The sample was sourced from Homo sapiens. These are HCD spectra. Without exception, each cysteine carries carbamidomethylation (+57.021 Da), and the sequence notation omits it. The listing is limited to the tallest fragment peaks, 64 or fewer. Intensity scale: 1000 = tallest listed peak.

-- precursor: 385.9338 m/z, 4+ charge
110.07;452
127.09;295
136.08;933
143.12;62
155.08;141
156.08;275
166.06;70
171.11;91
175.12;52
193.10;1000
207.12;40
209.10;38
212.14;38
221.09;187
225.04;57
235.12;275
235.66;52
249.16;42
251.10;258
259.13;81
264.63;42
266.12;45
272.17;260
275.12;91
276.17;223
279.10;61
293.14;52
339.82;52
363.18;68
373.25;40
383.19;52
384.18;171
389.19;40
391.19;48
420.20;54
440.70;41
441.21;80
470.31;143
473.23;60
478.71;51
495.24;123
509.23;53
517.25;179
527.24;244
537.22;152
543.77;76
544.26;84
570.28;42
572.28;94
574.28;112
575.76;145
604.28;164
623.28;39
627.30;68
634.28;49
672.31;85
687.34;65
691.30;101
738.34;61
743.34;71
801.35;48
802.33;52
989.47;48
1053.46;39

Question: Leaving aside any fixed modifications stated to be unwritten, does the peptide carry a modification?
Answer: Reportable modification: yes; oxidation on M12.

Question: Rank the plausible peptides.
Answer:
  GYLGPPHQGPPM(+15.99)HH	99%

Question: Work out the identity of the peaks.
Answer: 110.07 (immonium H); 127.09 (internal GP-CO); 136.08 (immonium Y); 143.12 (internal LG-CO); 155.08 (internal GP); 156.08 (y1); 171.11 (internal LG); 193.10 (a2); 207.12 (internal PH-CO); 221.09 (b2); 235.12 (internal PH); 266.12 (internal HQ); 275.12 (y2-H2O); 293.14 (y2); 363.18 (internal PHQ); 384.18 (y10+++); 389.19 (internal GPPH); 473.23 (y4-CH4SO); 478.71 (y8++); 495.24 (y13+++); 517.25 (internal PPHQG); 527.24 (y9++); 537.22 (y4); 543.77 (y10-CH4SO++); 570.28 (y5-CH4SO); 572.28 (y11-CH4SO++); 575.76 (y10++); 604.28 (y11++); 627.30 (y6-CH4SO); 634.28 (y5); 691.30 (y6); 802.33 (y7-NH3); 989.47 (y9-CH4SO); 1053.46 (y9)

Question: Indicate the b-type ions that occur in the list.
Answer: b2.

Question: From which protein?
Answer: Cleavage stimulation factor subunit 2 (CSTF2, P33240), residues 345 to 358; it is shared, with other genes numbering 1.